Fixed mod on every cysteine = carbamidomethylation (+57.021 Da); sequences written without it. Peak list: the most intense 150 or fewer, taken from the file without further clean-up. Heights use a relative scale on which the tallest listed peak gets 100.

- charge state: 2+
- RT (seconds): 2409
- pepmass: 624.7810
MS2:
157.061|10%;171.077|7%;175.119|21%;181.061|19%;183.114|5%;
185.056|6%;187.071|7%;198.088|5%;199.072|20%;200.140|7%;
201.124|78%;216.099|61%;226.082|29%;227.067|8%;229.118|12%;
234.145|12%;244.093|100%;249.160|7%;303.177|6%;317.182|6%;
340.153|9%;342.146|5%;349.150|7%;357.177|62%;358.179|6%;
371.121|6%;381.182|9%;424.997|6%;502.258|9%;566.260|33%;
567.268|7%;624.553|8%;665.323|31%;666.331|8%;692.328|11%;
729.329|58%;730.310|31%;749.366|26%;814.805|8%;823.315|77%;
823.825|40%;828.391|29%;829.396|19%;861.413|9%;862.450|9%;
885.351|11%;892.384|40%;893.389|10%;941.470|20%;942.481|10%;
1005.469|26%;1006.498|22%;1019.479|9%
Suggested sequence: NELYYGQM[Oxidation]SK
Confidence in the match: 99%
Precursor error: -1.4 ppm; Backbone bonds with an ion: 6 of 9
Peak identities:
- 234.145: y2
- 381.182: y3
- 566.260: y5
- 729.329: y6
- 892.384: y7
- 1005.469: y8
- 244.093: b2
- 357.177: b3
- 317.182: y3-CH4SO
- 665.323: y6-CH4SO
- 828.391: y7-CH4SO
- 941.470: y8-CH4SO
- 226.082: b2-H2O
- 227.067: b2-NH3
- 340.153: b3-NH3
- 216.099: a2
- 349.150: int. YGQ
- 358.179: b3 13C
- 567.268: y5 13C
- 666.331: y6-CH4SO 13C
- 829.396: y7-CH4SO 13C
- 893.389: y7 13C
- 942.481: y8-CH4SO 13C

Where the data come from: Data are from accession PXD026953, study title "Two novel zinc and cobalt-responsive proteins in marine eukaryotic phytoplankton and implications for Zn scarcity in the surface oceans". Recorded for this sample: organism: Thalassiosira pseudonana; strain: CCMP1335; material: whole cells; treatment: cobalt added (no zinc); time: log phase; medium: EDTA-buffered trace metal seawater medium. Digestion enzyme: trypsin. Measurements were performed with Q Exactive as the instrument.